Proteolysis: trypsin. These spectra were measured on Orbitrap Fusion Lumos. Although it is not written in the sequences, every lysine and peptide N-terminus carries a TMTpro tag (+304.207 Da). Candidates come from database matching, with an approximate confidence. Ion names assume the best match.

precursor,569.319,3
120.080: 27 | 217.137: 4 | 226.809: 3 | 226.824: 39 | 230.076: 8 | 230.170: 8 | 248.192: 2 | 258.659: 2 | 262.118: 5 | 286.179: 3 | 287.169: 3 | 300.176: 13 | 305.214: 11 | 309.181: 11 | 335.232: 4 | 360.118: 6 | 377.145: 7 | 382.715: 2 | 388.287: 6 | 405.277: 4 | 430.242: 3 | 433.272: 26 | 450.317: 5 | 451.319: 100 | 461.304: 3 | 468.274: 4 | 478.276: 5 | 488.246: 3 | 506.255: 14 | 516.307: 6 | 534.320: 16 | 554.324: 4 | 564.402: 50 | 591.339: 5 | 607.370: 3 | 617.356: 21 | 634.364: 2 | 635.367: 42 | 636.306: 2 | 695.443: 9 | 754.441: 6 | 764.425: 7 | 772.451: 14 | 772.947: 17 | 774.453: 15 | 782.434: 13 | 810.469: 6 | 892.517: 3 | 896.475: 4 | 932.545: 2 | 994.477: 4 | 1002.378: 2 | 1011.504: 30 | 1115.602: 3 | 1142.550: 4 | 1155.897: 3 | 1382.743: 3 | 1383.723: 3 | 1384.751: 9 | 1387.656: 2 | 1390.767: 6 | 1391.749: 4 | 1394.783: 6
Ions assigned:
451.32	y1 +K
564.40	y2 +I
695.44	y3 +M
810.47	y4 +D
433.27	b1 +Q
534.32	b2 +T
635.37	b3 +T
782.43	b4 +F
896.48	b5 +N
1011.50	b6 +D
1142.55	b7 +M
516.31	b2-H2O
617.36	b3-H2O
764.43	b4-H2O
994.48	b6-NH3
405.28	a1
607.37	a3
754.44	a4
230.08	ND internal
262.12	FN internal
377.15	FND internal
120.08	imm(F)
305.21	whole tag
Top candidate: QTTFNDMIK
Confidence: almost certain
Next best: none found
Modified residues: only the fixed ones; Chemical formula: C63[13C]14H126N14[15N]4O22S; Theoretical neutral mass: 1704.9366 Da; Intensity explained: 62%; Bonds covered: 8 of 8; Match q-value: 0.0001; Neutral mass: 1704.935 Da; Order taken from the database: none